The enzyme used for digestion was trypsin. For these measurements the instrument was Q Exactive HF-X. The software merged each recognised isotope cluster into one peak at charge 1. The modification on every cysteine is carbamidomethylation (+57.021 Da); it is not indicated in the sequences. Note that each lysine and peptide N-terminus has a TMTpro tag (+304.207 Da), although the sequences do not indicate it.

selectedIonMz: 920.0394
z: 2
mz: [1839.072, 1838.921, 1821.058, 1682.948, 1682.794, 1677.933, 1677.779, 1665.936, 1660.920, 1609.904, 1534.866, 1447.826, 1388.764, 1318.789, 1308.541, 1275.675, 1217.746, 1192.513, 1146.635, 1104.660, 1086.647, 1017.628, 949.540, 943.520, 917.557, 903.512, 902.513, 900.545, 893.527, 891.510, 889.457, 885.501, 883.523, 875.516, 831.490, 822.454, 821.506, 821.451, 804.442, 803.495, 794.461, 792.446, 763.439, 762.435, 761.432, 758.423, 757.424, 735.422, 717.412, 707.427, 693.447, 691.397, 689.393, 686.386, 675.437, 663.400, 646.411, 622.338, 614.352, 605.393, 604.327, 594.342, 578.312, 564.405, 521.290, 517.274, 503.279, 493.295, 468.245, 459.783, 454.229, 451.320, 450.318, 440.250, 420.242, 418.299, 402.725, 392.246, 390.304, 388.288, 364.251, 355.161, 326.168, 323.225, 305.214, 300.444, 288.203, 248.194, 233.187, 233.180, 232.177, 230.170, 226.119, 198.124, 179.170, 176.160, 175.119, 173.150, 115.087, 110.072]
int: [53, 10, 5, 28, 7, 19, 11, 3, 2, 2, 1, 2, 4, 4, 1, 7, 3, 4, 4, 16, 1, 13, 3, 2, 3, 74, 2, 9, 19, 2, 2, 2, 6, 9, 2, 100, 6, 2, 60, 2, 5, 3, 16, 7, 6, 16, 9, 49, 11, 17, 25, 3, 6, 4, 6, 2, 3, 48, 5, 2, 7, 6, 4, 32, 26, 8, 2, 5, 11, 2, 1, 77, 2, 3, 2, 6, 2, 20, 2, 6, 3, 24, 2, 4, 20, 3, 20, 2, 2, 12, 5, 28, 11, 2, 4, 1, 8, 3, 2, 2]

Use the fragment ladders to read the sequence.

The precursor sits at m/z 920.0394 with charge 2+, so the neutral mass is 1838.064 Da.

The y-ion series, read from the C-terminus, with a start of 19.018 (water plus a proton):
y1 451.320: +432.302 = K(+304.21)
y2 564.405: +113.085 = L/I
y3 693.447: +129.042 = E
y4 821.506: +128.059 = Q
y6 1017.628: +196.122 = a mass that would fit P + V
y7 1104.660: +87.032 = S
y8 1217.746: +113.086 = L/I
y9 1318.789: +101.043 = T
y10 1447.826: +129.037 = E
From the end of the y ladder to the whole peptide (MH+): 391.25 = S with the terminal +304.21

b ions, from the N-terminus, starting at a proton (1.007):
b1 392.246: +391.239 = S with the terminal +304.21
b2 521.290: +129.044 = E
b3 622.338: +101.048 = T
b4 735.422: +113.084 = L/I
b5 822.454: +87.032 = S
b 1146.635: +324.181 = an unread stretch
b 1275.675: +129.040 = E
b 1388.764: +113.089 = L/I
From the last b ion up to MH+ less water: 432.30 = K(+304.21)

Result: SETLS(196.122 Da)QELK, incomplete where a mass is shown. I and L are not distinguished.

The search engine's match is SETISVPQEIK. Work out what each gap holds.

Gap 196.122 -> VP (196.121)
Total: 1838.065 Da calculated, 1838.064 Da from the precursor.

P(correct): 0.99
Matched peaks:
* 198.12 = int PQ-28
* 226.12 = int PQ
* 305.21 = intact tag
* 355.16 = int PQE
* 364.25 = a1
* 392.25 = b1
* 451.32 = y1
* 454.23 = int VPQE
* 459.78 = y5^2
* 468.25 = int PQEI
* 493.30 = a2
* 503.28 = b2-18
* 521.29 = b2
* 564.41 = y2
* 594.34 = a3
* 604.33 = b3-18
* 622.34 = b3
* 675.44 = y3-18
* 693.45 = y3
* 707.43 = a4
* 717.41 = b4-18
* 735.42 = b4
* 794.46 = a5
* 803.50 = y4-18
* 804.44 = b5-18
* 821.51 = y4
* 822.45 = b5
* 900.55 = y5-18
* 903.51 = b6-18
* 1017.63 = y6
* 1086.65 = y7-18
* 1104.66 = y7
* 1146.64 = b8
* 1217.75 = y8
* 1275.68 = b9
* 1318.79 = y9
* 1388.76 = b10
* 1447.83 = y10
* 1839.07 = precursor